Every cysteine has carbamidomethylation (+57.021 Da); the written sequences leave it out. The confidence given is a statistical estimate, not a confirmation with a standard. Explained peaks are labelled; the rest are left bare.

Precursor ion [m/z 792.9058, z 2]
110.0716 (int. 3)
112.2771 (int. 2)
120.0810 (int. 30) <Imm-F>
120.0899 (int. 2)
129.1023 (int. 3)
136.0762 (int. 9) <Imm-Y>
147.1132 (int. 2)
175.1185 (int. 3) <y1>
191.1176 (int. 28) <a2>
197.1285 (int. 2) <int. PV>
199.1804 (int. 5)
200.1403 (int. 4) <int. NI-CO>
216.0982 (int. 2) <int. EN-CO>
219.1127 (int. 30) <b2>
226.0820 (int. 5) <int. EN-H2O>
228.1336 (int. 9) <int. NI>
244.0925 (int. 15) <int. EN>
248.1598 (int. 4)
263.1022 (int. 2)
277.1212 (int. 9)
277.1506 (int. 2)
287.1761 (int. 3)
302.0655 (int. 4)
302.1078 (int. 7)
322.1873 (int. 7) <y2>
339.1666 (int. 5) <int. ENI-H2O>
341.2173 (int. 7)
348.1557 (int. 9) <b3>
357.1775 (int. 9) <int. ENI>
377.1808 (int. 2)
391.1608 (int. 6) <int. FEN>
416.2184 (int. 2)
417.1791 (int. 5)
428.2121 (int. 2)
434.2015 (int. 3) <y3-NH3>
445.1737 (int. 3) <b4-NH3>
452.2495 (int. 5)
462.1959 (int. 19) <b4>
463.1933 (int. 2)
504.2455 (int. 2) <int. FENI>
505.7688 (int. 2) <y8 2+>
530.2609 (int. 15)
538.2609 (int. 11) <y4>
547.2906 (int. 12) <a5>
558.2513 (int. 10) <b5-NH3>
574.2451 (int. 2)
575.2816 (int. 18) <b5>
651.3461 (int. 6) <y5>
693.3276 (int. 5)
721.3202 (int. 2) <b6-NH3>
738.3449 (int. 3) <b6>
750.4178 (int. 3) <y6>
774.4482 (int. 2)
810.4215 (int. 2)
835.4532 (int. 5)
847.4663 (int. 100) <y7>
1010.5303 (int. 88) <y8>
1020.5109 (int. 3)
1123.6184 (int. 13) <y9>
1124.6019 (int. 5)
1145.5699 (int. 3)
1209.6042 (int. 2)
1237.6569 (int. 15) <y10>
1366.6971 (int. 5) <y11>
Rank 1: AFENIYPVLSEFR, probability 99%
Monoisotopic mass: 1583.7984 Da | Error: -0.8 ppm | Protein's organism: Arabidopsis thaliana | Neutral mass: 1583.797 Da

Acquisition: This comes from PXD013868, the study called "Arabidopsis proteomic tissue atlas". Sample origin: Arabidopsis thaliana. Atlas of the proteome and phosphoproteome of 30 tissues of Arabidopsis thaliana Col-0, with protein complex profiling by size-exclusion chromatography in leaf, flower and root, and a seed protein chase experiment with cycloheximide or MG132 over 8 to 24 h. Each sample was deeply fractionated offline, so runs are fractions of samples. Conditions of this sample: strain: Columbia-0; genotype: wild type. The peptides result from digestion with trypsin. How were the spectra acquired? On Q Exactive HF, using HCD.